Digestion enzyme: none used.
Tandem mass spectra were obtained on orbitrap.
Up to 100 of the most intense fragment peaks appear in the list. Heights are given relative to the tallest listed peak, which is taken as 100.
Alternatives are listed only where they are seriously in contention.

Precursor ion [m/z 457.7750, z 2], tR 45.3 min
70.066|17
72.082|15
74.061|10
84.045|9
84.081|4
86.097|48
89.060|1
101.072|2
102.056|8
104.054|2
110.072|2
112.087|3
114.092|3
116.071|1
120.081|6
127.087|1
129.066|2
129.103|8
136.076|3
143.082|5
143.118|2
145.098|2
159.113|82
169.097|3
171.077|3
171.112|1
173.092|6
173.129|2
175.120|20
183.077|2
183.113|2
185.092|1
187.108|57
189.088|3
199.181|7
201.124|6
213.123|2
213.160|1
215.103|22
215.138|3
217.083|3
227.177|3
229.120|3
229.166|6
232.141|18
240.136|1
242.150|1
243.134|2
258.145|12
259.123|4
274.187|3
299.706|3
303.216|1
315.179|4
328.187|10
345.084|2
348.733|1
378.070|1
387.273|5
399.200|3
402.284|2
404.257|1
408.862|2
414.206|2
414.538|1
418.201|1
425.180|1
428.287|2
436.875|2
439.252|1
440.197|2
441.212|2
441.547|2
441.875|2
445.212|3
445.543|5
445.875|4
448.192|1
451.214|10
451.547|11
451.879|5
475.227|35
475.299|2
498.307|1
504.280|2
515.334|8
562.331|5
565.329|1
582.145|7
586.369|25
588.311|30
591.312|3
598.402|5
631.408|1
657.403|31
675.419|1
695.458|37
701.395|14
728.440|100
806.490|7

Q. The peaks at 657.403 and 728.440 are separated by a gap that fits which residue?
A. The residue mass of alanine (A) is 71.037, which matches the gap of 71.037.

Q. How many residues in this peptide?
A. It contains 9 residues.

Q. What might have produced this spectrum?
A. SVAAAQLVR
Confidence in the match: high, 99%

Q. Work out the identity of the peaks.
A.
m/z 728.44: y7+
m/z 159.11: a2+
m/z 187.11: b2+
m/z 86.10: imm(L/I)
m/z 657.40: y6+
m/z 586.37: y5+
m/z 175.12: y1+
m/z 72.08: imm(V)
m/z 258.15: b3+
m/z 84.05: imm(Q-NH3)
m/z 515.33: y4+
m/z 143.08: internal AA
m/z 387.27: y3+
m/z 274.19: y2+
m/z 112.09: imm(R-NH3)
m/z 169.10: b2-H2O+
m/z 143.12: internal VA-CO
m/z 101.07: imm(Q)
m/z 213.16: internal LV
m/z 171.11: internal VA
m/z 240.14: b3-H2O+
m/z 498.31: y4-NH3+
m/z 242.15: internal QL

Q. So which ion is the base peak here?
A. At m/z 728.440: y7+, corresponding to the last 7 residues (AAAQLVR), charge 1+.

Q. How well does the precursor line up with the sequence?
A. The theoretical value, m/z 457.7745, yields a relative error of +1.0 ppm.

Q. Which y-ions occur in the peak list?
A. y1, y2, y3, y4, y5, y6 and y7.